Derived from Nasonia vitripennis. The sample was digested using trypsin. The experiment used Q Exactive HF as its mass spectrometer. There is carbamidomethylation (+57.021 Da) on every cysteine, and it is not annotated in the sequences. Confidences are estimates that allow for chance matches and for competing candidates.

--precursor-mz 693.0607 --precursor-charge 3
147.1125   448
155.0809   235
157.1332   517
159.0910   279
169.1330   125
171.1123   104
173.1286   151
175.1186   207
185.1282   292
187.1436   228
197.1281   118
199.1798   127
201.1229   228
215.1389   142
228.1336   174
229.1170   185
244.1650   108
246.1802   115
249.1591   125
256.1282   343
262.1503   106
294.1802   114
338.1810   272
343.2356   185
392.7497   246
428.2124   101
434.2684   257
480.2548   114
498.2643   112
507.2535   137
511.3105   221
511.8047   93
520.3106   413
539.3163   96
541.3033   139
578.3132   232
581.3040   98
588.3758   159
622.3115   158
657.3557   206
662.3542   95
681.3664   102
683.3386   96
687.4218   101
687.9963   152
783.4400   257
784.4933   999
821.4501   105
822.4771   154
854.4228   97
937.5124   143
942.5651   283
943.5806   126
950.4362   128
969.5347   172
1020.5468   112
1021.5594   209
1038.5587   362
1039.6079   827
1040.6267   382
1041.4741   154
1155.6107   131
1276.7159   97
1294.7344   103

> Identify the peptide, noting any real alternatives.
ALENLKNPGTPGTPVTQLVK
Assignment confidence: firm

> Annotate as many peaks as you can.
147.1125 y1; 246.1802 y2; 244.1650 y4^2; 588.3758 y5; 784.4933 y7; 392.7497 y7^2; 942.5651 y9; 1039.6079 y10; 520.3106 y10^2; 1294.7344 y13; 185.1282 b2; 428.2124 b4; 541.3033 b5; 783.4400 b7; 937.5124 b9; 1038.5587 b10; 434.2684 y8-H2O^2; 511.3105 y10-H2O^2; 511.8047 y10-NH3^2; 1276.7159 y13-H2O; 1020.5468 b10-H2O; 157.1332 a2; 155.0809 int PG; 169.1330 int PV-CO; 173.1286 int VT-CO; 197.1281 int PV; 201.1229 int VT; 228.1336 int NL; 256.1282 int PGT; 539.3163 int PVTQL

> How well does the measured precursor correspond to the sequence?
By calculation the m/z is 693.0599, which means an error of +1.1 ppm.

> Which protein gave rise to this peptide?
Nucleosome-remodeling factor subunit NURF301 (A0A7M7TAX7), residues 1677 to 1696; it is shared, with other genes numbering 4.

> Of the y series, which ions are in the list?
y1, y2, y4, y5, y7, y9, y10 and y13.

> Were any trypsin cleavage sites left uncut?
The chain stayed uncut after K6, which makes 1.